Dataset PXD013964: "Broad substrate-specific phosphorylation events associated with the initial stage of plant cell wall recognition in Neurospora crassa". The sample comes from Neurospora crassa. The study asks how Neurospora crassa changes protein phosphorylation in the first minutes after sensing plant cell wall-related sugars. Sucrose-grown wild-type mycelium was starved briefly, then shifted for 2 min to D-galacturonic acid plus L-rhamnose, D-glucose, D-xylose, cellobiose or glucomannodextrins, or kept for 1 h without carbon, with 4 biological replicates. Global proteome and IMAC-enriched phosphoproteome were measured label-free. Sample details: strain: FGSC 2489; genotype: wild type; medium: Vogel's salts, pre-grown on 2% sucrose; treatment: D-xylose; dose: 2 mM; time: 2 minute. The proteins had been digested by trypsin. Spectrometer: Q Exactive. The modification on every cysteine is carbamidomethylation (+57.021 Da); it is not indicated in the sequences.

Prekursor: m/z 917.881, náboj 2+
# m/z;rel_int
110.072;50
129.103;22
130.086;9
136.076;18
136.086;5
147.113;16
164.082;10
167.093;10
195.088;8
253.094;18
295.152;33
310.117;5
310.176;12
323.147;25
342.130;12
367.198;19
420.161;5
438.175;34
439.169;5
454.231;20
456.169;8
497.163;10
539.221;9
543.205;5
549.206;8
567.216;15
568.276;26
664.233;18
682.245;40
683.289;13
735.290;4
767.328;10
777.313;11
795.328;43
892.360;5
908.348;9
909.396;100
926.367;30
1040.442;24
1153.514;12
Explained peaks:
147.113  y1 +K
310.176  y2 +Y
367.198  y3 +G
454.231  y4 +S
568.276  y5 +N
909.396  y8 +PED
1040.442  y9 +M
1153.514  y10 +L
323.147  b4
438.175  b5 +D
567.216  b6 +E
682.245  b7 +D
795.328  b8 +L
926.367  b9 +M
129.103  y1-H2O
130.086  y1-NH3
892.360  y8-NH3
420.161  b5-H2O
549.206  b6-H2O
664.233  b7-H2O
777.313  b8-H2O
908.348  b9-H2O
295.152  a4
539.221  a6
767.328  a8
167.093  internal GH-CO
195.088  internal GH
253.094  internal HD
310.117  internal GHD
342.130  internal PED
497.163  internal HDED
543.205  internal PEDNS
110.072  Imm-H
136.076  Imm-Y
Ranking:
#1 AGGHDEDLMPEDNSGYK	confident, 99%
PTMs: none
Molecular formula: C75H111N21O31S
Calculated monoisotopic mass: 1833.7476 Da
Share of listed intensity explained: 94%
Backbone bonds with an ion: 11 of 16
Protein: Rho GDP-dissociation inhibitor (rdi-1, Q7RVX7)
Position in protein: 2-18
Order not fixed by the main ion series: A1-H4, P10-D12